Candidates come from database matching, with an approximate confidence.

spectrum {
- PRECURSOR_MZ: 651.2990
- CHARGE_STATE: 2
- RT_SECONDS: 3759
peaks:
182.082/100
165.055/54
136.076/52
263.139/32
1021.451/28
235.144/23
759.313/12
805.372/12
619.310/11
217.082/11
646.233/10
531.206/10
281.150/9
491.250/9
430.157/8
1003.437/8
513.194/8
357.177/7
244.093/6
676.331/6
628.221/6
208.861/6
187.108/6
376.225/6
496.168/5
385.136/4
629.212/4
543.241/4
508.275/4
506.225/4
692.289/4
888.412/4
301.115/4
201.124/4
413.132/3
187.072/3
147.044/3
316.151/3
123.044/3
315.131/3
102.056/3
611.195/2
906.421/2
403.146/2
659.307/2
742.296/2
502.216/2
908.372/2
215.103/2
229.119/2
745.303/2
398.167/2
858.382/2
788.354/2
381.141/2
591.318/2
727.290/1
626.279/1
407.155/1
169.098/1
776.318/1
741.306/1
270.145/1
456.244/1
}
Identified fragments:
182.082 y1 +Y
281.150 y2 +V
263.139 b2 +YV
376.225 b3 +I
491.250 b4 +D
619.310 b5 +Q
676.331 b6 +G
805.372 b7 +E
906.421 b8 +T
1021.451 b9 +D
908.372 y8-H2O
659.307 b6-NH3
788.354 b7-NH3
888.412 b8-H2O
1003.437 b9-H2O
235.144 a2
591.318 a5
187.072 int GE
187.108 int DV-CO
201.124 int ID-CO
215.103 int DV
217.082 int TD
229.119 int ID
244.093 int DQ
301.115 int DQG
315.131 int QGE
316.151 int TDV
357.177 int IDQ
403.146 int GETD
430.157 int DQGE
456.244 int VIDQ
102.056 immonium E
136.076 immonium Y
Shortlist:
  YVIDQGETDVY (99%)
Modifications: none | Molecular formula: C58H84N12O22 | Matched intensity: 69% | Bond coverage: 9 of 10 | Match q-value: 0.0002 | Order not fixed by the main ion series: Y1-V2

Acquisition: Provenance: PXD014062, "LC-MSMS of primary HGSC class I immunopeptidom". Organism(s): Homo sapiens. Recorded for this sample: material: ovarian tumor tissue; clinical group: high-grade serous ovarian carcinoma; extract: MHC class I immunoprecipitated peptides (W6/32). The experiment did not involve protease digestion of the sample. For these measurements the instrument was Q Exactive HF.